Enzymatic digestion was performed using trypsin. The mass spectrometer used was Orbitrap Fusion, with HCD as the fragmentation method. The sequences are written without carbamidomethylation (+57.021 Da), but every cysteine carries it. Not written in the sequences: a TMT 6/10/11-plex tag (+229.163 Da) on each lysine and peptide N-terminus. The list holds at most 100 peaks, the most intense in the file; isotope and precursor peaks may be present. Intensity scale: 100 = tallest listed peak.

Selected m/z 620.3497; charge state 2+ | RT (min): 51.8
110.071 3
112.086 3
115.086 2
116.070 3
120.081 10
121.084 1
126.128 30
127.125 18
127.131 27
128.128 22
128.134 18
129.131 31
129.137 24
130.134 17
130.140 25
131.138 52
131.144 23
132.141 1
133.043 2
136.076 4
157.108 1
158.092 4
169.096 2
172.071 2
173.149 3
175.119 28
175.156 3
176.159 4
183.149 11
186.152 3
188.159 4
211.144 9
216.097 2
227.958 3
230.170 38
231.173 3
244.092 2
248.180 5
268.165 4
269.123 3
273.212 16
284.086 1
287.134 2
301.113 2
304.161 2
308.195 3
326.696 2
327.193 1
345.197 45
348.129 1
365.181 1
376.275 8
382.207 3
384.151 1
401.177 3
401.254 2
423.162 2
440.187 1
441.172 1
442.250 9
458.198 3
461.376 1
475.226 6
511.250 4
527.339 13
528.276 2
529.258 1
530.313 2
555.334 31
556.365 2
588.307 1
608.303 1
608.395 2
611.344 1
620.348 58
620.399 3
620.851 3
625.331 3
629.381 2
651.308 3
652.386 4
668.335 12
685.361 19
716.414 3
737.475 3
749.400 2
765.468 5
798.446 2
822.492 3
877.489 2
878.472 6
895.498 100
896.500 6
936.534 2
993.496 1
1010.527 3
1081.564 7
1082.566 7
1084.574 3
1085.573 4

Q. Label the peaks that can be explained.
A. 175.119 -> y1 | 304.161 -> y2 | 475.226 -> y4 | 588.307 -> y5 | 685.361 -> y6 | 798.446 -> y7 | 895.498 -> y8 | 345.197 -> b1 | 442.250 -> b2 | 555.334 -> b3 | 652.386 -> b4 | 765.468 -> b5 | 822.492 -> b6 | 936.534 -> b7 | 157.108 -> y1-H2O | 158.092 -> y1-NH3 | 287.134 -> y2-NH3 | 401.177 -> y3-NH3 | 458.198 -> y4-NH3 | 668.335 -> y6-NH3 | 877.489 -> y8-H2O | 878.472 -> y8-NH3 | 527.339 -> a3 | 737.475 -> a5 | 611.344 -> parent-H2O++ | 620.348 -> parent++ | 172.071 -> GN internal | 183.149 -> PL-CO internal | 211.144 -> PL internal | 216.097 -> NE-CO internal | 244.092 -> NE internal | 268.165 -> PIG internal | 301.113 -> GNE internal | 308.195 -> PLP internal | 382.207 -> PIGN internal | 511.250 -> PIGNE internal | 112.086 -> R-NH3 immonium | 230.170 -> tag ion | 126.128 -> reporter | 127.125 -> reporter | 127.131 -> reporter | 128.128 -> reporter | 128.134 -> reporter | 129.131 -> reporter | 129.137 -> reporter | 130.134 -> reporter | 130.140 -> reporter | 131.138 -> reporter | 131.144 -> reporter | 132.141 -> reporter isotope | 231.173 -> tag ion isotope | 620.851 -> parent++ isotope | 896.500 -> y8 isotope

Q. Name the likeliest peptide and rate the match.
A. DPLPIGNER - secure, 99%

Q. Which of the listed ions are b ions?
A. b1, b2, b3, b4, b5, b6 and b7.

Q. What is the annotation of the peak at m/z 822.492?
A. The peak at m/z 822.492 is b6: the first 6 residues (DPLPIG), charge 1+.